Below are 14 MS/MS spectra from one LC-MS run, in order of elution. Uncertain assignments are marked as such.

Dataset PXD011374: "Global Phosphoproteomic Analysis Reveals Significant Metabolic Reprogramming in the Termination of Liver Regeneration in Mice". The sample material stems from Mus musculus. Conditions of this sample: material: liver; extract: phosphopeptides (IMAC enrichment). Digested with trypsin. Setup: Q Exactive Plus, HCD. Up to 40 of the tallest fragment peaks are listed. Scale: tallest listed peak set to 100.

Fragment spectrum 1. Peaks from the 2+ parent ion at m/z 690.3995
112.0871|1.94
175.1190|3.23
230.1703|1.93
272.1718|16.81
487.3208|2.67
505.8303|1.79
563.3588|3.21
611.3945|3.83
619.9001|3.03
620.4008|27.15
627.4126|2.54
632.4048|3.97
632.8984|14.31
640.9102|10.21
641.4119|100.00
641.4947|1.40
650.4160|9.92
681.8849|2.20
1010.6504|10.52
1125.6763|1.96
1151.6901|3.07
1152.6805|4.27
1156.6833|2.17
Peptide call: [TMT6plex]-TRPK[TMT6plex]S[Phospho]PR
Confidence in the match: fairly confident
Monoisotopic mass: 1378.7852 Da | Precursor error: -0.5 ppm | Bonds covered: 3 of 6 | Organism: Mus musculus
Peak labels: 175.12 y1, 272.17 y2, 487.32 b2, 1010.65 b5-H3PO4, 505.83 b5-H3PO4++, 641.41 precursor-H3PO4++, 681.88 precursor-NH3++, 112.09 R-NH3 immonium, 230.17 cleaved tag

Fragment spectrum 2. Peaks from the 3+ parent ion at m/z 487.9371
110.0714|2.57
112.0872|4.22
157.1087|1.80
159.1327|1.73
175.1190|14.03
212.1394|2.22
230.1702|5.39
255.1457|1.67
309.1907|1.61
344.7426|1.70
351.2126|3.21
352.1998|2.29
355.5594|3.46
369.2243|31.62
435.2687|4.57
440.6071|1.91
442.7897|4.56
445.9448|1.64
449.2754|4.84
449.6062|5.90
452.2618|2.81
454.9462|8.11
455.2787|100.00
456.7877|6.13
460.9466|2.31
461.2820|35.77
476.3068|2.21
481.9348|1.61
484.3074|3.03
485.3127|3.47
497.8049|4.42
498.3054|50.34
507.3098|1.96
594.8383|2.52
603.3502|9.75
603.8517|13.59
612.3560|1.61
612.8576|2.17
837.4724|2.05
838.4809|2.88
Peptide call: [TMT6plex]-TK[TMT6plex]SHT[Phospho]PPR
Confidence in the match: fairly confident
Monoisotopic mass: 1460.7907 Da | Precursor error: -0.8 ppm | Bonds covered: 4 of 7 | Organism: Mus musculus
Peak labels: 175.12 y1, 369.22 y3, 344.74 b2++, 456.79 b4++, 157.11 y1-H2O, 255.15 y2-NH3, 351.21 y3-H2O, 352.20 y3-NH3, 452.26 y4-H3PO4, 498.31 b5-H3PO4++, 455.28 precursor-H3PO4+++, 481.93 precursor-H2O+++, 110.07 H immonium, 112.09 R-NH3 immonium, 230.17 cleaved tag

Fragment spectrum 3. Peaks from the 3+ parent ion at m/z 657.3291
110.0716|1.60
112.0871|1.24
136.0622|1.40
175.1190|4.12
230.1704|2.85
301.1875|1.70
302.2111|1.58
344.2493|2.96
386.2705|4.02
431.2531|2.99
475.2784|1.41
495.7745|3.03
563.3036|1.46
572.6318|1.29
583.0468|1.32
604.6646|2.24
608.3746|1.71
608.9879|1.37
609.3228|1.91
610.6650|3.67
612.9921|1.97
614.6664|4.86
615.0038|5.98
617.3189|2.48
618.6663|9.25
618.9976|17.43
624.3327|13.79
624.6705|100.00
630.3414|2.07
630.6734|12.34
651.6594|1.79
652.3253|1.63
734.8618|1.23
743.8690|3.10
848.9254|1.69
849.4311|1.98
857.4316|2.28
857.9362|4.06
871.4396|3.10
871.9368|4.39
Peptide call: [TMT6plex]-RPSS[Phospho]GGEEEEK[TMT6plex]AR
Confidence in the match: tentative
Could also be: [TMT6plex]-RPS[Phospho]SGGEEEEK[TMT6plex]AR [tentative]
Organism: Mus musculus
Peak labels under the best match: 175.12 y1, 302.21 y3++, 431.25 y5++, 495.77 y6++, 617.32 y9++, 386.27 b1, 743.87 y12-H3PO4++, 624.67 precursor-H3PO4+++, 651.66 precursor-NH3+++, 112.09 R-NH3 immonium, 230.17 cleaved tag

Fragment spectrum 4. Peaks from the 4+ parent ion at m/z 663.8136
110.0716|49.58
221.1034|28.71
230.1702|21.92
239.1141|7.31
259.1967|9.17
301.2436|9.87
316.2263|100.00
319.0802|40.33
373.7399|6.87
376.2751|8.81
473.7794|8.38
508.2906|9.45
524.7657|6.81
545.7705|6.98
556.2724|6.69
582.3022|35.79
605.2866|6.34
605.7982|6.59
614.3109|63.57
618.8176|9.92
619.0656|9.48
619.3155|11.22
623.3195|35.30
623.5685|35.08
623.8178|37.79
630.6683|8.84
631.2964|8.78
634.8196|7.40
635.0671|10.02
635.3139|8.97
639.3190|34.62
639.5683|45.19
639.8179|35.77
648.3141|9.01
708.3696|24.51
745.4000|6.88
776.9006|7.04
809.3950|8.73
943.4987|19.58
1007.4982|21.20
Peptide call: [TMT6plex]-VM[Oxidation]HTQC[Carbamidomethyl]HSTPDS[Phospho]AEDVRK[TMT6plex]
Confidence in the match: leaning
Could also be: [TMT6plex]-VM[Oxidation]HTQC[Carbamidomethyl]HST[Phospho]PDSAEDVRK[TMT6plex] [doubtful]; [TMT6plex]-VM[Oxidation]HTQC[Carbamidomethyl]HS[Phospho]TPDSAEDVRK[TMT6plex] [doubtful]
Organism: Mus musculus
Peak labels under the best match: 376.28 y1, 316.23 y3++, 373.74 y4++, 473.78 y6++, 508.29 y7-H3PO4++, 605.80 y8-H2O++, 708.37 y11-H3PO4++, 776.90 y12-H3PO4++, 301.24 a1, 639.32 precursor-H3PO4++++, 110.07 H immonium, 230.17 cleaved tag, 639.57 precursor-H3PO4++++ isotope, 639.82 precursor-H3PO4++++ 2nd isotope

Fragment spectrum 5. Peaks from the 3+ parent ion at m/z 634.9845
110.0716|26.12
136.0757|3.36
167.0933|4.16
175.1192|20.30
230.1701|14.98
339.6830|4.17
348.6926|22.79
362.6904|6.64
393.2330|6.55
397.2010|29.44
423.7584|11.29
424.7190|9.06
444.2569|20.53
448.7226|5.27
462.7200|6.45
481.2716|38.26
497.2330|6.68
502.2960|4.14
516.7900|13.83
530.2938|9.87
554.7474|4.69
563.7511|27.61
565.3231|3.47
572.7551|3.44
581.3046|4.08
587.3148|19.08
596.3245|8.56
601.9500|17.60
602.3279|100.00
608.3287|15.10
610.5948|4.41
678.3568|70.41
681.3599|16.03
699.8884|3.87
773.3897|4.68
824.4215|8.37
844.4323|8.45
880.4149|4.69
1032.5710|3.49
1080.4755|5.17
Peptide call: [TMT6plex]-K[TMT6plex]GSDDAPYS[Phospho]PTAR
Confidence in the match: confident
Monoisotopic mass: 1901.9290 Da | Precursor error: +1.4 ppm | Bonds covered: 5 of 12 | Organism: Mus musculus
Peak labels: 175.12 y1, 444.26 y4, 423.76 b4++, 481.27 b5++, 1032.57 b6, 516.79 b6++, 773.39 y7-H3PO4, 844.43 y8-H3PO4, 681.36 b9-H3PO4++, 602.33 precursor-H3PO4+++, 136.08 Y immonium, 230.17 cleaved tag

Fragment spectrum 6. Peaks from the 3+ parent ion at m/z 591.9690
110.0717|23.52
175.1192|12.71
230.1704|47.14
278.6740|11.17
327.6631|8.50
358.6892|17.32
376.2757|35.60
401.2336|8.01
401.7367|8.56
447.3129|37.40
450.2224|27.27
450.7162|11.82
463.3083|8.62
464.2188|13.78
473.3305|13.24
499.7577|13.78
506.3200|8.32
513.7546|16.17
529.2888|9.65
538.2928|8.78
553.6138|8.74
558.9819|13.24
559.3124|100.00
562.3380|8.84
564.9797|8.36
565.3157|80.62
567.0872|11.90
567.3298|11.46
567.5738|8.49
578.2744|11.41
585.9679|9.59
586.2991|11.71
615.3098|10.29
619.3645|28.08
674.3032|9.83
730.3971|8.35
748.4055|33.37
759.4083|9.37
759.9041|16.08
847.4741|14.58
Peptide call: [TMT6plex]-TRS[Phospho]C[Carbamidomethyl]LVEGDAK[TMT6plex]
Confidence in the match: tentative
Could also be: [TMT6plex]-T[Phospho]RSC[Carbamidomethyl]LVEGDAK[TMT6plex] [tentative]
Organism: Mus musculus
Peak labels under the best match: 376.28 y1, 447.31 y2, 562.34 y3, 619.36 y4, 748.41 y5, 847.47 y6, 327.66 b3++, 464.22 b5++, 513.75 b6++, 578.27 b7++, 730.40 y5-H2O, 278.67 b3-H3PO4++, 358.69 b4-H3PO4++, 529.29 b7-H3PO4++, 615.31 b9-H3PO4++, 559.31 precursor-H3PO4+++, 585.97 precursor-H2O+++, 586.30 precursor-NH3+++, 230.17 cleaved tag

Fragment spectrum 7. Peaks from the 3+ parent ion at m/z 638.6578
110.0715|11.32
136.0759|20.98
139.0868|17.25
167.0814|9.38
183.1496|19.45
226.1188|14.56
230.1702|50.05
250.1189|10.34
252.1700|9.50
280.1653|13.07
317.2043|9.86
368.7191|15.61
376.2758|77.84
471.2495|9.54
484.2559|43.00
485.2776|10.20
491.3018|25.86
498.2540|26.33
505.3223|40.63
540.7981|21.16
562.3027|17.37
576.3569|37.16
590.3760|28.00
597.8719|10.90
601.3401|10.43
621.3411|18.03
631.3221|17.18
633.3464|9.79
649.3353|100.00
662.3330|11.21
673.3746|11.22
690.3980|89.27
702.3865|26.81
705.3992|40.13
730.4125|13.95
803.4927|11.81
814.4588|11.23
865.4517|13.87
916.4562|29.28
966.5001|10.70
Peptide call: [TMT6plex]-SSTGSPTS[Phospho]PINAEK[TMT6plex]
Confidence in the match: fairly confident
Could also be: [TMT6plex]-SSTGSPT[Phospho]SPINAEK[TMT6plex] [doubtful]
Monoisotopic mass: 1912.9549 Da | Precursor error: -1.7 ppm | Bonds covered: 8 of 13
Peak labels under the best match: 376.28 y1, 505.32 y2, 576.36 y3, 690.40 y4, 803.49 y5, 317.20 b1, 562.30 b4, 649.34 b5, 280.17 y3-NH3++, 673.37 y4-NH3, 485.28 y7-H3PO4++, 631.32 b5-H2O, 916.46 b8-H3PO4, 621.34 a5, 230.17 cleaved tag

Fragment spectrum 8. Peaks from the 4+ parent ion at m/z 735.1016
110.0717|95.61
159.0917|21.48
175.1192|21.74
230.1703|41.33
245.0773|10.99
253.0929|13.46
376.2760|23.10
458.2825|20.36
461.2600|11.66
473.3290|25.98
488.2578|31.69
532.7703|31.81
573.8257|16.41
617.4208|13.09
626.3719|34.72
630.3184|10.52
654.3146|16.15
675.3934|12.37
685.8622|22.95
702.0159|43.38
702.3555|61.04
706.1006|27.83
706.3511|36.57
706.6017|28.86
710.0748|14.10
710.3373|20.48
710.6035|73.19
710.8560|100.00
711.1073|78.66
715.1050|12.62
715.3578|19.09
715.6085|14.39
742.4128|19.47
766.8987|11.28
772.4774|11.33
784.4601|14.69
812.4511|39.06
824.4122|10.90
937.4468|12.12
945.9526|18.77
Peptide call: [TMT6plex]-VEPAWHDQDETSS[Phospho]VK[TMT6plex]SDGAGGAR
Confidence in the match: doubtful
Could also be: [TMT6plex]-VEPAWHDQDETS[Phospho]SVK[TMT6plex]SDGAGGAR [doubtful]; [TMT6plex]-VEPAWHDQDET[Phospho]SSVK[TMT6plex]SDGAGGAR [doubtful]; [TMT6plex]-VEPAWHDQDETSSVK[TMT6plex]S[Phospho]DGAGGAR [doubtful]
Organism: Mus musculus
Peak labels under the best match: 175.12 y1, 488.26 y6, 573.83 y10++, 458.28 b2, 626.37 b4, 812.45 b5, 532.77 b7++, 654.31 b9++, 766.90 y14-H3PO4++, 824.41 y15-H3PO4++, 945.95 y17-H3PO4++, 784.46 a5, 710.60 precursor-H3PO4++++, 110.07 H immonium, 159.09 W immonium, 230.17 cleaved tag, 710.86 precursor-H3PO4++++ isotope, 711.11 precursor-H3PO4++++ 2nd isotope

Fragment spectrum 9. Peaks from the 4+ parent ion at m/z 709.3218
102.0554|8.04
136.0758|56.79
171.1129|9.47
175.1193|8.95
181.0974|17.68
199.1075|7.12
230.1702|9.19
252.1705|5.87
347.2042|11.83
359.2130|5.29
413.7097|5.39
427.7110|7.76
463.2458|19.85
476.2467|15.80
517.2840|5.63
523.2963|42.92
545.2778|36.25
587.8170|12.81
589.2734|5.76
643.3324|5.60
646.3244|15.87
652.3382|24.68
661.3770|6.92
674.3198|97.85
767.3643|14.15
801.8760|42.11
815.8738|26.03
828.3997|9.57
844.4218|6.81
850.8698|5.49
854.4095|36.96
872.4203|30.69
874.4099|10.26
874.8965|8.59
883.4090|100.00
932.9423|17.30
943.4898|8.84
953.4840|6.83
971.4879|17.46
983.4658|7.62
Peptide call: [TMT6plex]-EGEEPTVYS[Phospho]DDEEPK[TMT6plex]DETAR
Confidence in the match: confident
Monoisotopic mass: 2833.2585 Da | Precursor error: -0.1 ppm | Bonds covered: 13 of 19 | Organism: Mus musculus
Peak labels: 175.12 y1, 347.20 y3, 476.25 y4, 523.30 y7++, 587.82 y8++, 652.34 y9++, 767.36 y11++, 850.87 y12++, 359.21 b1, 545.28 b3, 674.32 b4, 872.42 b6, 971.49 b7, 643.33 y9-H2O++, 801.88 y12-H3PO4++, 883.41 y13-H3PO4++, 932.94 y14-H3PO4++, 983.47 y15-H3PO4++, 854.41 b6-H2O, 953.48 b7-H2O, 517.28 a3, 646.32 a4, 844.42 a6, 943.49 a7, 171.11 int. PT-CO, 181.10 int. PT-H2O, 199.11 int. PT, 102.06 E immonium, 136.08 Y immonium, 230.17 cleaved tag

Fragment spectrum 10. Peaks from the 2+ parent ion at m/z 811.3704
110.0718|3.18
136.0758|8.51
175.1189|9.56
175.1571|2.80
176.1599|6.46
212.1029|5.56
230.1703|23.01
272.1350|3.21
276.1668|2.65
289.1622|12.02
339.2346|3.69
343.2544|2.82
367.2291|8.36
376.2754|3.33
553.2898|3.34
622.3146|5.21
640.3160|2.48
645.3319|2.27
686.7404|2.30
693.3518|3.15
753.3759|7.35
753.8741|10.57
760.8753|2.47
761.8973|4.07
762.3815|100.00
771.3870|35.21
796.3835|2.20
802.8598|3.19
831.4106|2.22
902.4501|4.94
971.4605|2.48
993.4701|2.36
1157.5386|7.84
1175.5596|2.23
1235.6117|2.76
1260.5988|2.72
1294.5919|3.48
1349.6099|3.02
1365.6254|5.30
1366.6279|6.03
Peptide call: [TMT6plex]-HGES[Phospho]AWNLENR
Confidence in the match: confident
Monoisotopic mass: 1620.7249 Da | Precursor error: +0.8 ppm | Bonds covered: 7 of 10 | Organism: Mus musculus
Peak labels: 175.12 y1, 289.16 y2, 645.33 y5, 831.41 y6, 902.45 y7, 367.23 b1, 553.29 b3, 272.14 y2-NH3, 971.46 y8-H3PO4, 1157.54 y10-H3PO4, 622.31 b4-H3PO4, 693.35 b5-H3PO4, 993.47 b7-H3PO4, 1235.61 b9-H3PO4, 339.23 a1, 762.38 precursor-H3PO4++, 802.86 precursor-NH3++, 110.07 H immonium, 230.17 cleaved tag

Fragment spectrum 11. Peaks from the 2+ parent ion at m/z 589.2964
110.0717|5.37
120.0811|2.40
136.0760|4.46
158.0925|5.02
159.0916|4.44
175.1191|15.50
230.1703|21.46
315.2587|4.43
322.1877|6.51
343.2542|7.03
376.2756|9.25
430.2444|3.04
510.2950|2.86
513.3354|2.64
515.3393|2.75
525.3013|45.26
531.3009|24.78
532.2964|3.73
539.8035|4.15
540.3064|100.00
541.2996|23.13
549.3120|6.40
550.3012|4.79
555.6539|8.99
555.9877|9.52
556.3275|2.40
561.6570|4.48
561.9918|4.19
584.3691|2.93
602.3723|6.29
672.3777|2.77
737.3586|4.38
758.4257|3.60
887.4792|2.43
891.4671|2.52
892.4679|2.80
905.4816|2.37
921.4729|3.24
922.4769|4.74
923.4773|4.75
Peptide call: [TMT6plex]-ITASSS[Phospho]FR
Confidence in the match: leaning
Could also be: [TMT6plex]-ITASS[Phospho]SFR [doubtful]; [TMT6plex]-ITAS[Phospho]SSFR [doubtful]
Organism: Mus musculus
Peak labels under the best match: 175.12 y1, 322.19 y2, 343.25 b1, 515.34 b3, 602.37 b4, 158.09 y1-NH3, 737.36 y7-H3PO4, 758.43 b6-H3PO4, 315.26 a1, 540.31 precursor-H3PO4++, 120.08 F immonium, 230.17 cleaved tag

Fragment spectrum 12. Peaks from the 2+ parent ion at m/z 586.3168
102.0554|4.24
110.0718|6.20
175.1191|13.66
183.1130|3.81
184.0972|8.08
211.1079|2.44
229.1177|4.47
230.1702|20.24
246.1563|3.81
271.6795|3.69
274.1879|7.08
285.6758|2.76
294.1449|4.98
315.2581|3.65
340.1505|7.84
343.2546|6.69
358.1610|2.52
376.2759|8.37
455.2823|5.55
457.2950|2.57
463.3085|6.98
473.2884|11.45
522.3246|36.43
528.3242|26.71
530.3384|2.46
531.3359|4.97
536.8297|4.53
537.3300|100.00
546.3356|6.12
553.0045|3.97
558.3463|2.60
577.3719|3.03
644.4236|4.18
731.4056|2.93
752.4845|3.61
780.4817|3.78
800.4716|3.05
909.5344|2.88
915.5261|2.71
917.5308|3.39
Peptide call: [TMT6plex]-ISTISS[Phospho]VR
Confidence in the match: leaning
Could also be: [TMT6plex]-ISTIS[Phospho]SVR [doubtful]
Organism: Mus musculus
Peak labels under the best match: 175.12 y1, 274.19 y2, 343.25 b1, 531.34 b3, 644.42 b4, 731.41 y7-H3PO4, 800.47 b6-H3PO4, 315.26 a1, 537.33 precursor-H3PO4++, 230.17 cleaved tag

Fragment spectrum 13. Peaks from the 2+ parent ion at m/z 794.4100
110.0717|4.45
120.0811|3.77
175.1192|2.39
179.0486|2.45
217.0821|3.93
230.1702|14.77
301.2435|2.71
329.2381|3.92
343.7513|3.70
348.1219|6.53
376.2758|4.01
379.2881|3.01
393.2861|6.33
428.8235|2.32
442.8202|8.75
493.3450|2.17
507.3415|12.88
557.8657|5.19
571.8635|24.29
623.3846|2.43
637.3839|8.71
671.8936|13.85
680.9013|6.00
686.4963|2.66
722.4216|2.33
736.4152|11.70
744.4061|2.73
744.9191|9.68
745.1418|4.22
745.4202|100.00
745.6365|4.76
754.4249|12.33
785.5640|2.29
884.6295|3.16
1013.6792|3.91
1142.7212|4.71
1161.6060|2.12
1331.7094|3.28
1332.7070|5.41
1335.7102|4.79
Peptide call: [TMT6plex]-VK[TMT6plex]VVEEMS[Phospho]E
Confidence in the match: confident
Monoisotopic mass: 1586.8033 Da | Precursor error: +1.4 ppm | Bonds covered: 7 of 8 | Organism: Mus musculus
Peak labels: 329.24 b1, 686.50 b2, 785.56 b3, 884.63 b4, 442.82 b4++, 1013.68 b5, 507.34 b5++, 1142.72 b6, 571.86 b6++, 637.38 b7++, 217.08 y2-H3PO4, 348.12 y3-H3PO4, 1161.61 y8-H3PO4, 671.89 b8-H3PO4++, 301.24 a1, 745.42 precursor-H3PO4++, 230.17 cleaved tag

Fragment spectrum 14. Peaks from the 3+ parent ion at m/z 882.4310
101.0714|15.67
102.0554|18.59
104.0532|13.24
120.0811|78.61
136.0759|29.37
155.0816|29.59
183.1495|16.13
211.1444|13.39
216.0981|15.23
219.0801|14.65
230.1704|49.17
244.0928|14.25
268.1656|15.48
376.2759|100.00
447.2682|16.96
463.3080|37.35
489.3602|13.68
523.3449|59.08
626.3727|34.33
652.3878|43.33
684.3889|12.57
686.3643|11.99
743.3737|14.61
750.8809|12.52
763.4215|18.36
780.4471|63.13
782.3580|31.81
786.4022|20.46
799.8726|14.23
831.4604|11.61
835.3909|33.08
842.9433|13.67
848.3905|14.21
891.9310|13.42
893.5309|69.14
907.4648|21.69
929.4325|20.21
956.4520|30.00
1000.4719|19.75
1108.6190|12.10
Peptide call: [TMT6plex]-ATS[Phospho]NVFAM[Oxidation]FDQSQIQEFK[TMT6plex]
Confidence in the match: leaning
Could also be: [TMT6plex]-AT[Phospho]SNVFAM[Oxidation]FDQSQIQEFK[TMT6plex] [doubtful]
Peak labels under the best match: 376.28 y1, 523.34 y2, 652.39 y3, 780.45 y4, 893.53 y5, 447.27 y5++, 1108.62 y7, 782.36 b5, 929.43 b6, 1000.47 b7, 763.42 y4-NH3, 684.39 b5-H3PO4, 831.46 b6-H3PO4, 216.10 int. QS, 219.08 int. AM[Oxidation], 244.09 int. DQ, 101.07 Q immonium, 102.06 E immonium, 104.05 M immonium, 120.08 F immonium, 230.17 cleaved tag